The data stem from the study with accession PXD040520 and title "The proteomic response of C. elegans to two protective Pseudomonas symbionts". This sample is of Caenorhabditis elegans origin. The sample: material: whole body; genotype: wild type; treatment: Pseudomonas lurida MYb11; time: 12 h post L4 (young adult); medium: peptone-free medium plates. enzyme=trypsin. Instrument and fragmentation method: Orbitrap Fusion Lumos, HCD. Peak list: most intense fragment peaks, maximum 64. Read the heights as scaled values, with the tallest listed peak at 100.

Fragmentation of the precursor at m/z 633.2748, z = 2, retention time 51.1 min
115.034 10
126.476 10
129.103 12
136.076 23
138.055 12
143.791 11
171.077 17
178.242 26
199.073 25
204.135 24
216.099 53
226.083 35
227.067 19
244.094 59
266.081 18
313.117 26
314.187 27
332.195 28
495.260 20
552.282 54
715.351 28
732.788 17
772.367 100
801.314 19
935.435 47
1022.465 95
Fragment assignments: 129.103 = y_1-18; 136.076 = immonium Y; 204.135 = y_2; 216.099 = a_2; 226.083 = b_2-18; 227.067 = b_2-17; 244.094 = b_2; 313.117 = b_3-18; 314.187 = y_3-18; 332.195 = y_3; 495.260 = y_4; 552.282 = y_5; 715.351 = y_6; 772.367 = y_7; 935.435 = y_8; 1022.465 = y_9
Interpretation: NESYGYGYQGK [very high]
PTMs: none
Monoisotopic mass: 1264.5360 Da
Error: -0.8 ppm
Bonds covered: 8 of 10
From protein: Nematode Specific Peptide family (nsph-4.2, G5ECF8)
Position in protein: 343-353
Protein's organism: Caenorhabditis elegans
Residues the ladder does not order: N1-E2, G10-K11